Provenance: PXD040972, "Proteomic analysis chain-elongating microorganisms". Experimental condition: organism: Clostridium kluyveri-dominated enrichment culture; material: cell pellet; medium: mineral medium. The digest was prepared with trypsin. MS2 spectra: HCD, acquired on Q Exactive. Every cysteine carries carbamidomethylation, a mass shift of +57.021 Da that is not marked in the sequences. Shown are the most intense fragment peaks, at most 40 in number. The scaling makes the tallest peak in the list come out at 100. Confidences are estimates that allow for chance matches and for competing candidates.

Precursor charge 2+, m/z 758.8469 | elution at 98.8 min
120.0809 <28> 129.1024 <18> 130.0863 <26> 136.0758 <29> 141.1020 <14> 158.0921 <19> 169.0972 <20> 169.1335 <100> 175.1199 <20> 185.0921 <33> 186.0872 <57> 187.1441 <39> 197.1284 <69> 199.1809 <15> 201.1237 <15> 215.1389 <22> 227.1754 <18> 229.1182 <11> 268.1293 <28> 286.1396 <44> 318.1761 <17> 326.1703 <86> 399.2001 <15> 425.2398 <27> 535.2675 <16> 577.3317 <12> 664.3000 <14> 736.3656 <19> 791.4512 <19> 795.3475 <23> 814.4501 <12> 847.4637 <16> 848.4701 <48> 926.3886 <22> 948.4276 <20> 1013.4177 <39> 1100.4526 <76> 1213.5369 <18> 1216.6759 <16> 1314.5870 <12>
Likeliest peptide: TTTLSSMMECLSR
Match confidence: secure
PTMs: only the fixed ones
Formula: C59H105N17O23S3
Share of listed intensity explained: 29%
Backbone bonds with an ion: 9 of 12
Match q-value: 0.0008
Observed mass: 1515.679 Da
Stretches of unproven order: C10-S12
Peak annotations: y1-17 (158.0921); y1 (175.1199); b2-18 (185.0921); b3-18 (286.1396); y4 (535.2675); y5 (664.3000); y6 (795.3475); y7 (926.3886); y8 (1013.4177); y9 (1100.4526); y10 (1213.5369); y11 (1314.5870)